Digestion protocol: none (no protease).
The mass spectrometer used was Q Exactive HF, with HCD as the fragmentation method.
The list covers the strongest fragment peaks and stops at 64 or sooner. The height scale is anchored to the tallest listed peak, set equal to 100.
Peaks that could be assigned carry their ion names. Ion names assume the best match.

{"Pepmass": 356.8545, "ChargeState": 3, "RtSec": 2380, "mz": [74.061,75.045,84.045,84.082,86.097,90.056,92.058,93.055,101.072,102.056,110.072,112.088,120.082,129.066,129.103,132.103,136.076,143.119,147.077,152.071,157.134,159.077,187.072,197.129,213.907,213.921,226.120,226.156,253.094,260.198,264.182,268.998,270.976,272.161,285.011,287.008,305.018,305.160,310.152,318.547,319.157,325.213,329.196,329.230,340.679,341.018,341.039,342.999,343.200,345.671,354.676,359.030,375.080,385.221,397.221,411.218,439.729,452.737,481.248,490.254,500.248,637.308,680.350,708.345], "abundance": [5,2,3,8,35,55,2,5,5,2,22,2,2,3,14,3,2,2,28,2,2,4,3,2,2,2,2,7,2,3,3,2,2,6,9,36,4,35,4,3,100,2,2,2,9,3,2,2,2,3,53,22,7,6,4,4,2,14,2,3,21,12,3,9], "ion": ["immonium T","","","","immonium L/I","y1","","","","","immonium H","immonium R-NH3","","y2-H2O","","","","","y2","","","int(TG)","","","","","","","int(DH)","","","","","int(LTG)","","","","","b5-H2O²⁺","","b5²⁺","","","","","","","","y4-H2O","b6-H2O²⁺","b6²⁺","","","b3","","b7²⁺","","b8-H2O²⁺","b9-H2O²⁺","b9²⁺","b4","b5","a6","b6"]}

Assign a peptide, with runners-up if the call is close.
#1 RLDDHALTGA, 0.99

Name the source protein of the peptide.
Transducin beta-like protein 3 (TBL3, Q12788), residues 615 to 624.